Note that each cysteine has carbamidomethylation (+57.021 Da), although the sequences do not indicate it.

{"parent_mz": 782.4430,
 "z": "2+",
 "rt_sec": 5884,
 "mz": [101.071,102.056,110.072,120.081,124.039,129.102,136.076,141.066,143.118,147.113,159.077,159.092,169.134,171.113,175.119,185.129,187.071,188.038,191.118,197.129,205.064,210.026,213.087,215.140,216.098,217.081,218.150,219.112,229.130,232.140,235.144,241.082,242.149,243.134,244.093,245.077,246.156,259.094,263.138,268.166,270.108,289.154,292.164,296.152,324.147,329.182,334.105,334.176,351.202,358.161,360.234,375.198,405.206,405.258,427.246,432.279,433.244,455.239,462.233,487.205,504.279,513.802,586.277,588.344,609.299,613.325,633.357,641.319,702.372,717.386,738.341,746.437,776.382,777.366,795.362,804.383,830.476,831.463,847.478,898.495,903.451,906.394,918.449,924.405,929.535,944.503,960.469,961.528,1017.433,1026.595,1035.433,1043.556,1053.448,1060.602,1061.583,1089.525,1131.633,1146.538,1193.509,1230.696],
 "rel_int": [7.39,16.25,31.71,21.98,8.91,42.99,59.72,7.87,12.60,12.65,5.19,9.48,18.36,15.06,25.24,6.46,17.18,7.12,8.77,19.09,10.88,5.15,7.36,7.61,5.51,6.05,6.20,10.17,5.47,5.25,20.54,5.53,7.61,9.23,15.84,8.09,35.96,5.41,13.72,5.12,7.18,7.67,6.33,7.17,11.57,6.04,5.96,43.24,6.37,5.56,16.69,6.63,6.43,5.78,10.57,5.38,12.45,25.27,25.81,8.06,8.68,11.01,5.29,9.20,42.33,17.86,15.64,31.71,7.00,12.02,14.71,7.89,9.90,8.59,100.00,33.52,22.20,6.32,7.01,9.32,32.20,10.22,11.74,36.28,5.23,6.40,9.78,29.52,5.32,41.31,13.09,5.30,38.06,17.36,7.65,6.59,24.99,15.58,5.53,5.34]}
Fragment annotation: 129.10 y1-18, 136.08 Imm-Y, 143.12 a2, 147.11 y1, 171.11 b2, 218.15 y2, 329.18 int(NTL), 334.18 b3, 432.28 y4, 433.24 b4, 504.28 b5, 633.36 y6, 717.39 b7, 746.44 y7, 830.48 y8-17, 847.48 y8, 944.50 y9-17, 961.53 y9, 1043.56 y10-17, 1060.60 y10, 1131.63 y11, 1230.70 y12
Peptide: AVYVAVNTLSNTLAK (prob. 0.99)
Formula: C70H118N18O22
Calculated mass: 1562.8668 Da
Mass error: +3.0 ppm
Backbone bonds with an ion: 11 of 14
Order not shown by the fragments: A1-V2, S10-N11, T12-L13
Probably mixed in: AFVHWYVGEGM(ox)EEGEFSEAR (3+, m/z 782.68): 175.12 y1, 219.11 b2, 246.16 y2, 375.20 y3, 455.24 b4, 462.23 y4, 609.30 y5, 641.32 b5, 738.34 y6, 795.36 y7, 804.38 b6, 903.45 b7, 924.41 y8, 960.47 b8, 1053.45 y9, 1146.54 b10

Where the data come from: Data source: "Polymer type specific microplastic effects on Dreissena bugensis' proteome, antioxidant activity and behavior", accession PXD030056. Organism: Dreissena rostriformis bugensis. Sample conditions: material: digestive gland. Digestion enzyme: trypsin. Which instrument? Q Exactive HF-X.